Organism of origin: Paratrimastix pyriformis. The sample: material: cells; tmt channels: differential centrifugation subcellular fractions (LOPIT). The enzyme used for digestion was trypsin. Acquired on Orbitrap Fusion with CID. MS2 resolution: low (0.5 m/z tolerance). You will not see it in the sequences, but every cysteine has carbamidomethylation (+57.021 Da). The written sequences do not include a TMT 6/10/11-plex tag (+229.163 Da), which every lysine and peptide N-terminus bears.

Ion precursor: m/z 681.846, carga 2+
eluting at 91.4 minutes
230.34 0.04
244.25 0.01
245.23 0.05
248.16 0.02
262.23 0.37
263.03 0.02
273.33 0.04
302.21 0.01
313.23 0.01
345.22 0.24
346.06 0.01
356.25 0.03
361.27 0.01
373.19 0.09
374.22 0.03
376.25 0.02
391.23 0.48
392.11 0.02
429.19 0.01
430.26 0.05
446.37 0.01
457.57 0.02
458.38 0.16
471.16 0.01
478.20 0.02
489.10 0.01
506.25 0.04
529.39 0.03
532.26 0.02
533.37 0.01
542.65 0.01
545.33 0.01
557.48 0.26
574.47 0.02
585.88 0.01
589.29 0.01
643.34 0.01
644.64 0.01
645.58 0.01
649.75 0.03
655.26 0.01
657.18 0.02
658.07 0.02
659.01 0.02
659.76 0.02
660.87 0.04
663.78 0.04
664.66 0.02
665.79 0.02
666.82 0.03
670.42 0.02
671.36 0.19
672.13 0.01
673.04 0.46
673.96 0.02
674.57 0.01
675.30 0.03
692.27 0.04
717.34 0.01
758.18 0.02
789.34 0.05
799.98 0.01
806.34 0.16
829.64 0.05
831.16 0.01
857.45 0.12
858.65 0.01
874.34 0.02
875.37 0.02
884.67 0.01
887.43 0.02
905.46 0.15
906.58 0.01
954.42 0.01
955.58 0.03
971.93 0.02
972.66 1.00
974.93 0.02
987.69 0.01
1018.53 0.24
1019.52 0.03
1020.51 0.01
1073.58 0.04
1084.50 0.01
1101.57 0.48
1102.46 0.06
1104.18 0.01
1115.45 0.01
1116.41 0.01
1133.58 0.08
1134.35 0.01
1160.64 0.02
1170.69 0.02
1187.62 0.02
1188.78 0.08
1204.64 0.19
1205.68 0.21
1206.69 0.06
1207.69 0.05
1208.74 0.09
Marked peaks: y2+ (262.23), y3+ (391.23), y4+ (506.25), y5+ (692.27), y6+ (806.34), y7+ (905.46), y8+ (1018.53), b1+ (345.22), b2+ (458.38), b3+ (557.48), b4+ (671.36), b5+ (857.45), b6+ (972.66), b7+ (1101.57), y3-H2O+ (373.19), y5-NH3+ (675.30), y6-NH3+ (789.34), b6-NH3+ (955.58), b8-H2O+ (1170.69), a2+ (430.26), a3+ (529.39), a7+ (1073.58), precursor-H2O++ (673.04), y3+ 13C (392.11), y7+ 13C (906.58), y8+ 13C (1019.52), b7+ 13C (1102.46)
Peptide call: DLVNWDESR
Reliability: confident, 99%
Competing matches: n/a
Theoretical neutral mass: 1361.6778 Da
Explained intensity: 71%
Cleavages seen: 7 of 8
Species: Paratrimastix pyriformis
Neutral mass: 1361.677 Da